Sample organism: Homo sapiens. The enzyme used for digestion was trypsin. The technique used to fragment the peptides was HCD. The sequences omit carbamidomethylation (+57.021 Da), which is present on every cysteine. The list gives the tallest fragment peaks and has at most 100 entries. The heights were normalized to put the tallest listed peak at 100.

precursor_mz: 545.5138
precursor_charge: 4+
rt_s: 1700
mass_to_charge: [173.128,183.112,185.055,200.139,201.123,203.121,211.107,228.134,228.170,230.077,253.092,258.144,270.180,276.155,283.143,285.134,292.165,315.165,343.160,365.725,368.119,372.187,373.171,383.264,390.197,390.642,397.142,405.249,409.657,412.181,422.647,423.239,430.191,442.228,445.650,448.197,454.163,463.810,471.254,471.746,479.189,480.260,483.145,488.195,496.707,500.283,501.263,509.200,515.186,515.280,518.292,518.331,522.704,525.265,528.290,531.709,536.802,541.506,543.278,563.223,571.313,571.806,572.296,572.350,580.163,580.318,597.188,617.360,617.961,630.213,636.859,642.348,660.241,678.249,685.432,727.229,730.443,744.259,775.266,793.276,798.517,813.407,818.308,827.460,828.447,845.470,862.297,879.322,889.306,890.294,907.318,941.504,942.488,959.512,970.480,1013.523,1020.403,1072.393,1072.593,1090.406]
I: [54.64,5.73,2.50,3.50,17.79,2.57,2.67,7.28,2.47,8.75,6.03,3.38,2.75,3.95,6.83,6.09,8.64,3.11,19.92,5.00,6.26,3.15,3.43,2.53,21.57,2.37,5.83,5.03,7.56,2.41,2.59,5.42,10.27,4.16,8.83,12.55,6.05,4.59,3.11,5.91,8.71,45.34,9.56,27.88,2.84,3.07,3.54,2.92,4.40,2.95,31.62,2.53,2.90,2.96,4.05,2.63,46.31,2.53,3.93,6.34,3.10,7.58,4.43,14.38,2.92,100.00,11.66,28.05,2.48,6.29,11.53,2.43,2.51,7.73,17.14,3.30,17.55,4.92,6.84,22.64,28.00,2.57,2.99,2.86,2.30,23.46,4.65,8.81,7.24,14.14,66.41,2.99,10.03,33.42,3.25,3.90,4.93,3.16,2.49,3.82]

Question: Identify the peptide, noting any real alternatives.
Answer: YFHDDDNLSLNDLVKNEK (confidence 0.99)

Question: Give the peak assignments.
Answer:
internal LS-CO	173.128
internal LS-H2O	183.112
internal NL-CO	200.139
internal LS	201.123
internal NL	228.134
internal VK	228.170
internal DN	230.077
internal HD	253.092
y2-H2O	258.144
y2	276.155
a2	283.143
internal FH	285.134
internal NLS	315.165
internal DNL	343.160
y6^2	365.725
internal HDD	368.119
y3-H2O	372.187
y3-NH3	373.171
y3	390.197
b6^2	397.142
y7^2	423.239
internal DNLS	430.191
internal NDLV	442.228
b7-NH3^2	445.650
b3	448.197
b7^2	454.163
y8-H2O^2	471.254
y8-NH3^2	471.746
y8^2	480.260
internal HDDD	483.145
y4-H2O	500.283
y13^3	501.263
internal FHDD	515.186
y4	518.292
y9-NH3^2	528.290
y9^2	536.802
b4	563.223
y10-H2O^2	571.313
y10-NH3^2	571.806
y10^2	580.318
y5	617.360
y11^2	636.859
b5-H2O	660.241
b5	678.249
y6	730.443
b6-H2O	775.266
b6	793.276
y7-H2O	827.460
y7-NH3	828.447
y7	845.470
a7	879.322
b7-H2O	889.306
b7-NH3	890.294
b7	907.318
y8-H2O	941.504
y8-NH3	942.488
y8	959.512
b8	1020.403
y9	1072.593
b9-NH3	1090.406

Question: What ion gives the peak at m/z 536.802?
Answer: For m/z 536.802, the assignment is y9^2: the last 9 residues (LNDLVKNEK), charge 2+.

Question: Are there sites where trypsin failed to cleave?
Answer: The sequence shows 1: after K15.